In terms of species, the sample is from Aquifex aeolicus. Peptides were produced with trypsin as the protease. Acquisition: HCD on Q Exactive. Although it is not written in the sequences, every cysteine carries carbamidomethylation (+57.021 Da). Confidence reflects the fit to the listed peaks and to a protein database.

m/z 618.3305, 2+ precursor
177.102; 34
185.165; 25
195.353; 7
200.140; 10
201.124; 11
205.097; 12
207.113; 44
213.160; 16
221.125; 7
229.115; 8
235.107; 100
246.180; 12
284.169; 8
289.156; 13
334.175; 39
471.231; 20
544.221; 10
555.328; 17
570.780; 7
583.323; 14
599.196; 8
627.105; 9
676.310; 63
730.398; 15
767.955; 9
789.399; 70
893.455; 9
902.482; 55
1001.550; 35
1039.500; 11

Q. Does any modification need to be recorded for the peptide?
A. No, none.

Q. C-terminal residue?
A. Lysine, written K.

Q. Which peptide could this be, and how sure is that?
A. YAVIIGEDEVK
Chance of being right: 0.99
Not ruled out: none

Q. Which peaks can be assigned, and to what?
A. internal VI-CO at 185.165; a2 at 207.113; internal VI at 213.160; b2 at 235.107; y2 at 246.180; b3 at 334.175; y6 at 676.310; y7 at 789.399; y8 at 902.482; y9 at 1001.550

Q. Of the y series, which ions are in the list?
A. y2, y6, y7, y8 and y9.

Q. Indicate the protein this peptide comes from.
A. Histidine--tRNA ligase (hisS, O66522), residues 371 to 381.

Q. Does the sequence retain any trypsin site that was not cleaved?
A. No site was missed.